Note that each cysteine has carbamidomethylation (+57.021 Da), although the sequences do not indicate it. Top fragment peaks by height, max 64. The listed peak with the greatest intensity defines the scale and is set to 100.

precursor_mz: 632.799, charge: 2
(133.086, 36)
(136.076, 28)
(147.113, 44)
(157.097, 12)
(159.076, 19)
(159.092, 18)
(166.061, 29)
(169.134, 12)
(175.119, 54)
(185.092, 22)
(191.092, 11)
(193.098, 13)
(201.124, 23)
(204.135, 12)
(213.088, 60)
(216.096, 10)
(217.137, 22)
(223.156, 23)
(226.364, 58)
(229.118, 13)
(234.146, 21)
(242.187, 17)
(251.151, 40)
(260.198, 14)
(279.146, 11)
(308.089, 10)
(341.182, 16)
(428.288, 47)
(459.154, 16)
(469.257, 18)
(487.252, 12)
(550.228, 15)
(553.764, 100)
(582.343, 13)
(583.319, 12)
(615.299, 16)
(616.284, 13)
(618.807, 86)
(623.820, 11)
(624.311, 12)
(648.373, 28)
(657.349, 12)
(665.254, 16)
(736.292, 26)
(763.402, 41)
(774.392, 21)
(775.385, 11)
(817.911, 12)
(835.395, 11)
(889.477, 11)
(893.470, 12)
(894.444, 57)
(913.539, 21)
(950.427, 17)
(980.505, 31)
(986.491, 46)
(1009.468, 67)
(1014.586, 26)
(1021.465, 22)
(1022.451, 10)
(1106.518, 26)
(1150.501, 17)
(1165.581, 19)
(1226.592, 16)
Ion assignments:
y(1) +K: 147.113
y(2) +L: 260.198
y(4) +PA: 428.288
y(6) +GY: 648.373
y(7) +D: 763.402
y(8) +M: 894.444
y(9) +D: 1009.468
y(10) +P: 1106.518
y(10)++: 553.764
b(2) +AS: 159.076
y(2)-H2O: 242.187
PDMD internal: 459.154
immonium Y: 136.076
Interpretation: ASPDMDGYPALK (99%)
Elemental formula: C55H85N13O19S
Monoisotopic mass: 1263.5805 Da
Bonds covered: 8 of 11
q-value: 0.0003
Protein: Protein KIBRA (WWC1, Q8IX03)
Position in protein: 875-886
Species: Homo sapiens
Measured neutral mass: 1263.583 Da

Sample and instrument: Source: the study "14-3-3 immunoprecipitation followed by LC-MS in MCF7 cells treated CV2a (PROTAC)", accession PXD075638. Sample: Homo sapiens. For digestion, trypsin was used. Instrument = Orbitrap Exploris 480; fragmentation = HCD.